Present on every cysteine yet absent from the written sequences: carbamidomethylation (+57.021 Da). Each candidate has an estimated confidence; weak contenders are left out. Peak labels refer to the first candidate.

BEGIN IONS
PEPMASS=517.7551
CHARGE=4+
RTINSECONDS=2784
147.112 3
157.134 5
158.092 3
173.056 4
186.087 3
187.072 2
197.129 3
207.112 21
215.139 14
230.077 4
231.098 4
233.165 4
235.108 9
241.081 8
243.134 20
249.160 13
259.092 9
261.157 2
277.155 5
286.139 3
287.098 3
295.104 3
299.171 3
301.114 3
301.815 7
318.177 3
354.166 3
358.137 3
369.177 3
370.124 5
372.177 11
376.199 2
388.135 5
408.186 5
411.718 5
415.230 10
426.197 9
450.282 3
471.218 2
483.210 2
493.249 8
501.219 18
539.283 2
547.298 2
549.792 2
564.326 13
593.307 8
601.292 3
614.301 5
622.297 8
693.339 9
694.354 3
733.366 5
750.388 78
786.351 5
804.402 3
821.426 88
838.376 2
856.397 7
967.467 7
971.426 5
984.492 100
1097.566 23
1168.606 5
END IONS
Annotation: [(147.112, "y(1)+"), (450.282, "y(3)+"), (564.326, "y(4)+"), (750.388, "y(6)+"), (821.426, "y(7)+"), (984.492, "y(8)+"), (1097.566, "y(9)+"), (1168.606, "y(10)+"), (243.134, "b(2)+"), (372.177, "b(3)+"), (501.219, "b(4)+"), (614.301, "b(5)+"), (786.351, "b(7)+"), (971.426, "b(9)+"), (547.298, "y(4)-NH3+"), (733.366, "y(6)-NH3+"), (804.402, "y(7)-NH3+"), (967.467, "y(8)-NH3+"), (354.166, "b(3)-H2O+"), (483.210, "b(4)-H2O+"), (215.139, "a(2)+"), (158.092, "internal NA-CO"), (173.056, "internal GD"), (186.087, "internal NA"), (187.072, "internal GE"), (207.112, "internal YA-CO"), (230.077, "internal DN"), (231.098, "internal EE-CO"), (235.108, "internal YA"), (241.081, "internal EE-H2O"), (249.160, "internal IY-CO"), (259.092, "internal EE"), (277.155, "internal IY"), (286.139, "internal LGD"), (287.098, "internal GDN"), (299.171, "internal NAI"), (301.114, "internal DNA"), (358.137, "internal GDNA"), (370.124, "internal EEE-H2O"), (388.135, "internal EEE")]
Peptide call: IEEELGDNAIYAGENFRK 0.99
Modifications: none
Molecular formula: C90H138N24O32
Precursor mass error: +0.2 ppm
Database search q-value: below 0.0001
Residues the ladder does not order: I1-E2, G6-D7, G13-E14, F16-R17

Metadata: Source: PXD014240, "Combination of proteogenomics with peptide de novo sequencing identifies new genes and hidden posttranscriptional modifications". The sample derives from Sordaria macrospora. Sample conditions: strain: R19027 (wild type); genotype: wild type; genome: PRJNA391581; material: mycelium; time: 7 days; medium: BMM liquid medium; method: trypsin digestion, pH 8. The enzyme used for digestion was trypsin.